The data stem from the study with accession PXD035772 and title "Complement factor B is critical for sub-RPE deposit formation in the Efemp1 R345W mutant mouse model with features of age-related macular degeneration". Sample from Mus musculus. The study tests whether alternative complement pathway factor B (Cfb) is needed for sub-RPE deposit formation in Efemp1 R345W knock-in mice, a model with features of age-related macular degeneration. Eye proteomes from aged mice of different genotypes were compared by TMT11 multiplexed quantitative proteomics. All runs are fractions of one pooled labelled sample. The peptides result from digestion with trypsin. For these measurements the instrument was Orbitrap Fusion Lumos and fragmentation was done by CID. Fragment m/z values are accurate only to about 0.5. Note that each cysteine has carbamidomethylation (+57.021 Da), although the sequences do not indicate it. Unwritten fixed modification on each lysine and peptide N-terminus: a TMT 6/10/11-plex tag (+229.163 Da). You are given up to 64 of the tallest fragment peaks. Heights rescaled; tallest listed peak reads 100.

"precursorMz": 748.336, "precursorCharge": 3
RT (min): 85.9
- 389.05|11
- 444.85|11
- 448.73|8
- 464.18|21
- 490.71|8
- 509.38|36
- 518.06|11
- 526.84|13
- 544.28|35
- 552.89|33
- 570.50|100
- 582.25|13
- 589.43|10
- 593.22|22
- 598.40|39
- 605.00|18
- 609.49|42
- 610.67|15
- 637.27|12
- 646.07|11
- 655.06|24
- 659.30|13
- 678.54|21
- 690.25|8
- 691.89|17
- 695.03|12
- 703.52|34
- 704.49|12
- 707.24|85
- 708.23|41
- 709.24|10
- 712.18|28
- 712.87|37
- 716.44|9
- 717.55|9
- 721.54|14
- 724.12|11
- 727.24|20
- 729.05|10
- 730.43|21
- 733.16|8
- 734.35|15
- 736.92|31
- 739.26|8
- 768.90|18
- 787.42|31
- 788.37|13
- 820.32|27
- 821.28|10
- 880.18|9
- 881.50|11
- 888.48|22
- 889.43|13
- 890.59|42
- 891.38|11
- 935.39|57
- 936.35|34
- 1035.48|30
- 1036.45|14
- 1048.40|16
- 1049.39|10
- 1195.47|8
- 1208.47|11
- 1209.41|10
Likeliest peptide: TNVDQTM[Oxidation]CLDINECER (99%)
Formula: C85[13C]4H148N25[15N]O35S3
Monoisotopic mass: 2241.9867 Da
Explained intensity: 56%
Bond coverage: 11 of 15
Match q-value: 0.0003
From protein: Fibrillin-1 (Fbn1, Q61554)
Position in protein: 1884-1899
Protein's organism: Mus musculus
Assigned peaks:
- y_3, 464.18
- y_4, 593.22
- y_5, 707.24
- y_6, 820.32
- y_7, 935.39
- y_8, 1048.40
- y_9, 1208.47
- y_9++, 605.00
- y_10++, 678.54
- y_11++, 729.05
- b_3, 544.28
- b_4, 659.30
- b_5, 787.42
- b_6, 888.48
- b_7, 1035.48
- b_8, 1195.47
- b_8++, 598.40
- b_9++, 655.06
- b_11++, 768.90
- b_13++, 890.59
- y_5-NH3, 690.25
- b_8-H2O++, 589.43
- b_10-H2O++, 703.52
- b_13-H2O++, 881.50
- y_5 isotope, 708.23
- b_5 isotope, 788.37
- y_6 isotope, 821.28
- b_6 isotope, 889.43
- y_7 isotope, 936.35
- b_7 isotope, 1036.45
- y_8 isotope, 1049.39
- y_9 isotope, 1209.41